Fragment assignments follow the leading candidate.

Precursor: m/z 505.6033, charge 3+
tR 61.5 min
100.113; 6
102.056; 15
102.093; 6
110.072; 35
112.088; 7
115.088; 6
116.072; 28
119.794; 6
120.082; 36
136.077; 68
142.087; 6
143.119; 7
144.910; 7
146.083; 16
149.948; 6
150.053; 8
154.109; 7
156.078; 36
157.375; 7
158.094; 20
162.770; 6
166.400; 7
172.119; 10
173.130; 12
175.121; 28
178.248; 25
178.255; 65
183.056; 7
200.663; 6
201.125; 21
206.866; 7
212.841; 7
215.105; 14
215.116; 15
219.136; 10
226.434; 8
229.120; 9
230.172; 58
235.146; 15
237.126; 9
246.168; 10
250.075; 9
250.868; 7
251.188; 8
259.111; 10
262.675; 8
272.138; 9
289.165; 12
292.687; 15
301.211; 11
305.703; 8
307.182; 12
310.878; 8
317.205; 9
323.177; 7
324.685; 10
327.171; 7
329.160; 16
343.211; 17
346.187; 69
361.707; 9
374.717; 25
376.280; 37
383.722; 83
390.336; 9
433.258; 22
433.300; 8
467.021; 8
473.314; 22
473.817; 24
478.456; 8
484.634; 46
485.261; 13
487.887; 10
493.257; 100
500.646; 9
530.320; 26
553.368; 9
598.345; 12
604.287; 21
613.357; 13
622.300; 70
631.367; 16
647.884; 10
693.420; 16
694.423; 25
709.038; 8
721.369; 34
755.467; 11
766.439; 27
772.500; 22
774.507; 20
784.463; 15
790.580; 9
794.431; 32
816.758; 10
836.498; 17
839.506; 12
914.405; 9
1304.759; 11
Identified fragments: 175.121: y1, 289.165: y3, 346.187: y4, 493.257: y5, 622.300: y6, 721.369: y7, 530.320: b3, 631.367: b4, 794.431: b5, 158.094: y1-NH3, 215.116: y2-NH3, 272.138: y3-NH3, 329.160: y4-NH3, 604.287: y6-H2O, 613.357: b4-H2O, 307.182: b4-H2O(2+), 766.439: a5, 102.056: imm. E, 112.088: imm. R-NH3, 120.082: imm. F, 136.077: imm. Y, 230.172: intact tag
Proposed peptides:
1. K[TMT6plex]GDTYVEFGGGR - good, 85%
2. [TMT6plex]-KGDTYVEFGGGR - speculative, 15%
The peaks do not settle the modification site.
Formula: C64[13C]4H104N17[15N]O21
Precursor mass error: +10.1 ppm
Bond coverage: 8 of 11
Species: Desulfitobacterium hafniense
Stretches of unproven order: K1-D3

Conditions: The sample originates from Desulfitobacterium hafniense DCB-2. Sample details: strain: DCB-2; material: cells; extract: OFF-Gel peptide fraction; fraction: 08. enzyme=trypsin. Acquired on Orbitrap Fusion Lumos with HCD.